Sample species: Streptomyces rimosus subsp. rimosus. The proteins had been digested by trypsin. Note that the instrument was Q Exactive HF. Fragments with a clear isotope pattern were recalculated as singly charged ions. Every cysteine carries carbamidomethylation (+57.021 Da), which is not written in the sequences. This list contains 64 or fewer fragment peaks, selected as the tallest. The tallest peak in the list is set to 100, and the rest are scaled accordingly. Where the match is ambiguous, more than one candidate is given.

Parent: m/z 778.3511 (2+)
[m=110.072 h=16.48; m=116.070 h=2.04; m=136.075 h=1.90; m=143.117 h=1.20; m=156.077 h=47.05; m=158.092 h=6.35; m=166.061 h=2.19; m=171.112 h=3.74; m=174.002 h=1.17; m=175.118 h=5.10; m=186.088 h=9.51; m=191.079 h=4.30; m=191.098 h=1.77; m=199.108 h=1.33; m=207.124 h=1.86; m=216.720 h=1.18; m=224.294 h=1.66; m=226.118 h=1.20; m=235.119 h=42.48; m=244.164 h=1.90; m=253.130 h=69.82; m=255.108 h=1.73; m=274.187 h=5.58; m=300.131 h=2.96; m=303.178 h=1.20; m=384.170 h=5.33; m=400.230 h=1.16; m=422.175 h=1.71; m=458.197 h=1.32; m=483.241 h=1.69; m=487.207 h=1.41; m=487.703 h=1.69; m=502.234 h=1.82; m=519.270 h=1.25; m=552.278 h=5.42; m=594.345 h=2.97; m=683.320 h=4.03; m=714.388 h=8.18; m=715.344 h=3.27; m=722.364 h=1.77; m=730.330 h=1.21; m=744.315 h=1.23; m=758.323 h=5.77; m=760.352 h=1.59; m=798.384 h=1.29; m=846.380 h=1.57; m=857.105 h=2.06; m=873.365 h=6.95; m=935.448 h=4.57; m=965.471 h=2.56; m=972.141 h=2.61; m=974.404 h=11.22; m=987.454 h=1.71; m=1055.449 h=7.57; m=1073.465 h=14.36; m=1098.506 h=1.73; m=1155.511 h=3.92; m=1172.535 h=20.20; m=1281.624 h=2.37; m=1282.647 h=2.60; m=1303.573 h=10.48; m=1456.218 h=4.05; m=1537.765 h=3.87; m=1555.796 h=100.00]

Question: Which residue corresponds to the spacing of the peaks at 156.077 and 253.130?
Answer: The peaks are 97.053 apart, matching proline (P) with residue mass 97.053.

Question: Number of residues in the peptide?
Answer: A total of 14 residues.

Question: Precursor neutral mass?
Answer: 1554.688 Da, the result of (m/z minus 1.00728) times 2.

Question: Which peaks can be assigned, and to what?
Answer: y1 (156.077) | y2 (253.130) | y3 (384.170) | y4 (483.241) | y7 (798.384) | y8 (935.448) | y9 (1098.506) | b2 (186.088) | b3 (300.131) | b5 (458.197) | b7 (758.323) | b9 (974.404) | b9(2+) (487.703) | b10 (1073.465) | b11 (1172.535) | b12 (1303.573) | y2-H2O (235.119) | b10-H2O (1055.449) | b11-NH3 (1155.511) | a2 (158.092) | a7 (730.330) | imm. H (110.072) | imm. Y (136.075)

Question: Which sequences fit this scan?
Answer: NANSAYHDTVVMPH [secure, 99%]

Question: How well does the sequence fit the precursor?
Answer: The calculated m/z is 778.3515, so the error is -0.6 ppm.

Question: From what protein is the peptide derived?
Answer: Small ribosomal subunit protein uS8 (rpsH, A0ABY3Z466), residues 16 to 29.

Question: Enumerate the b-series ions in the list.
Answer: b2, b3, b5, b7, b9, b10, b11 and b12.